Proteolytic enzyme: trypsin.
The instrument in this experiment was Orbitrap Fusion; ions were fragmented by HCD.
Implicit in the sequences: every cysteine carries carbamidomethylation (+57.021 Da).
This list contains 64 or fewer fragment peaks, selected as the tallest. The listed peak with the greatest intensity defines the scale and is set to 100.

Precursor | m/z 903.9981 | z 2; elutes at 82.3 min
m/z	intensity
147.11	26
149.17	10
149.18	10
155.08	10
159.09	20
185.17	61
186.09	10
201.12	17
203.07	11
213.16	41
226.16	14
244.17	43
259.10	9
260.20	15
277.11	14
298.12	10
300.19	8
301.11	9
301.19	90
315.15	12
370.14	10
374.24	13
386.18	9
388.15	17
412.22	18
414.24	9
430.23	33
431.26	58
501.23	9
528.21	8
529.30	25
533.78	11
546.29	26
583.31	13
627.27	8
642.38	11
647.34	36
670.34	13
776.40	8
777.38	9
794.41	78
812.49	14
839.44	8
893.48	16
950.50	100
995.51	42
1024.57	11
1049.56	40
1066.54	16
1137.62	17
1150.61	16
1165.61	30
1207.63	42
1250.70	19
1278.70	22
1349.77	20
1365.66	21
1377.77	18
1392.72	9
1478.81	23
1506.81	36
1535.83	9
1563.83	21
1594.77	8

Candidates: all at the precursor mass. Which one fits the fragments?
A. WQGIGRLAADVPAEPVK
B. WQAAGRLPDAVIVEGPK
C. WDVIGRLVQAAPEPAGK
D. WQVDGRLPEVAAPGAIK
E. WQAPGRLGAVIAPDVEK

B; WQAAGRLPDAVIVEGPK. Tally of matched b and y ions: 2 for A, 20 for B, 1 for C, 3 for D and 3 for E.

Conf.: confident, 99%
Explained peaks: y1+ (147.11) | immonium W (159.09) | y2-H2O+ (226.16) | y2+ (244.17) | b2-NH3+ (298.12) | y3+ (301.19) | b2+ (315.15) | b3+ (386.18) | y4-H2O+ (412.22) | y4+ (430.23) | y5+ (529.30) | b10++ (533.78) | b11++ (583.31) | y6+ (642.38) | b6+ (670.34) | y8+ (812.49) | b9+ (995.51) | y10+ (1024.57) | b10+ (1066.54) | a11+ (1137.62) | b11+ (1165.61) | a12+ (1250.70) | b12+ (1278.70) | a13+ (1349.77) | b13+ (1377.77) | a14+ (1478.81) | b14+ (1506.81) | a15+ (1535.83) | b15+ (1563.83)
Likely also present: VLSDGQGTVGVFTDGNLK (2+, m/z 903.96): b2+ (213.16) | y2+ (260.20) | b3+ (300.19) | y3+ (374.24) | y4+ (431.26) | y5+ (546.29) | y6+ (647.34) | y7+ (794.41) | y8+ (893.48) | y9+ (950.50) | y10+ (1049.56) | y11+ (1150.61) | y12+ (1207.63) | y14+ (1392.72) | y16+ (1594.77)